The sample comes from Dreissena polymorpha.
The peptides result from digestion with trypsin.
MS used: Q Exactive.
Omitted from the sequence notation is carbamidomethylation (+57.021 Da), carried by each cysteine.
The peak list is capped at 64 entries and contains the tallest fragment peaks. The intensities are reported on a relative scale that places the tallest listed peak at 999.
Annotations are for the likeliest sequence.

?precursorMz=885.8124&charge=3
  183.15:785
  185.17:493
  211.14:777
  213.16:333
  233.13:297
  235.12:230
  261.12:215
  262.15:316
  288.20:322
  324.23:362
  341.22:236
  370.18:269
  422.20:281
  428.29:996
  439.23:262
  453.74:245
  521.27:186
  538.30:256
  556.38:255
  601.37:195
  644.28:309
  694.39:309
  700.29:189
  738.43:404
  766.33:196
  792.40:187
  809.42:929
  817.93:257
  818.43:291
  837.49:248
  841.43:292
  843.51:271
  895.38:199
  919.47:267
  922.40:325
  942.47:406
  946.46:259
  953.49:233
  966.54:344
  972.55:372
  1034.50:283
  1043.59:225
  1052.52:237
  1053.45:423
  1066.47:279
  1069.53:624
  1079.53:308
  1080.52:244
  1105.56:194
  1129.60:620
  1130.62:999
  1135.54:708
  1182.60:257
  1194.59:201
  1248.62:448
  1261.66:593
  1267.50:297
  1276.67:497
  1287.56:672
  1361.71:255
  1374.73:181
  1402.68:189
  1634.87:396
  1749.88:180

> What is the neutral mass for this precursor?
2654.415 Da [(m/z − 1.00728) × 3].

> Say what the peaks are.
428.29 -> y(4); 556.38 -> y(5) +K; 843.51 -> y(7) +TW; 972.55 -> y(8) +E; 1043.59 -> y(9) +A; 1130.62 -> y(10) +S; 1261.66 -> y(11) +M; 1634.87 -> y(14) +PYL; 817.93 -> y(14)^2; 1749.88 -> y(15) +D; 953.49 -> y(17)^2 +GV; 213.16 -> b(2) +VL; 809.42 -> y(14)-NH3^2; 1105.56 -> b(21)-H2O^2; 185.17 -> a(2); 324.23 -> int(LPL); 439.23 -> int(PLGGN); 538.30 -> int(PLGGNV); 818.43 -> y(14)^2 isotope

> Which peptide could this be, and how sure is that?
VLPLGGNVGVDPYLMSAETWKPLAK, 99%

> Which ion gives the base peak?
The peak at m/z 1130.62 belongs to y(10), i.e. the last 10 residues (SAETWKPLAK), charge 1+.

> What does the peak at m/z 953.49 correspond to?
The signal at m/z 953.49 corresponds to y(17)^2, namely the last 17 residues (GVDPYLMSAETWKPLAK), charge 2+.